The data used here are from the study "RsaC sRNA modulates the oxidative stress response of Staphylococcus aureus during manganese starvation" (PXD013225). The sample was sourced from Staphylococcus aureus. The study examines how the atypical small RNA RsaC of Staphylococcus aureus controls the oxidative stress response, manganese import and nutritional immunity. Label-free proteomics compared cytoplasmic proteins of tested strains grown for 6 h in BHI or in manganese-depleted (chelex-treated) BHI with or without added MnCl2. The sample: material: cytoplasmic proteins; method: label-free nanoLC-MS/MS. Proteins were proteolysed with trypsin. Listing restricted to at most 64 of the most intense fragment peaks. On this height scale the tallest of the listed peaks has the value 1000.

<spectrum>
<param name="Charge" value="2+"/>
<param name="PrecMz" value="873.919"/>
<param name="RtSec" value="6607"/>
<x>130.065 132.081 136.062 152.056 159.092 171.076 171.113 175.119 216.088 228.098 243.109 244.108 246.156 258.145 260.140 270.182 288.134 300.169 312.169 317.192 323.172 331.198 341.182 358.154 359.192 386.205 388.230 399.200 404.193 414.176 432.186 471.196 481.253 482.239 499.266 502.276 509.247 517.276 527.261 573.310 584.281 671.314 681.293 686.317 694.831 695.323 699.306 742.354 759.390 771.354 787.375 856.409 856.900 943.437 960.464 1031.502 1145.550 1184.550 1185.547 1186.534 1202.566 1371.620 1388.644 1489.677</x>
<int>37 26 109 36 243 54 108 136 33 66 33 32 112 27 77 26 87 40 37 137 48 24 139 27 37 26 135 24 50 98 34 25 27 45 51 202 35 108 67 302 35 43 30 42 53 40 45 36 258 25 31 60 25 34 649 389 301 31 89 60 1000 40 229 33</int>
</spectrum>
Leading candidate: IGSTWGNASNWANAAAR
Match probability: 0.99
Also possible: n/a
Mods: none
Elemental formula: C75H111N25O24
Intensity explained: 80%
Bond coverage: 14 of 16
Source protein: Staphylococcal secretory antigen ssaA2 (ssaA2, Q99RX4)
Position in protein: 183-199
Fragment matches: [(159.092, "imm(W)"), (171.113, "b2+"), (175.119, "y1+"), (243.109, "int. GNA"), (244.108, "int. WG"), (246.156, "y2+"), (258.145, "b3+"), (260.140, "int. TW-CO"), (288.134, "int. TW"), (300.169, "y3-NH3+"), (317.192, "y3+"), (331.198, "a4+"), (341.182, "b4-H2O+"), (358.154, "int. WGN"), (359.192, "b4+"), (388.230, "y4+"), (432.186, "int. GSTW"), (502.276, "y5+"), (527.261, "b5-H2O+"), (573.310, "y6+"), (584.281, "b6-H2O+"), (686.317, "y13-NH3++"), (694.831, "y13++"), (699.306, "b7-NH3+"), (759.390, "y7+"), (787.375, "b8+"), (943.437, "y9-NH3+"), (960.464, "y9+"), (1031.502, "y10+"), (1145.550, "y11+"), (1184.550, "y12-H2O+"), (1185.547, "y12-NH3+"), (1202.566, "y12+"), (1371.620, "y13-NH3+"), (1388.644, "y13+")]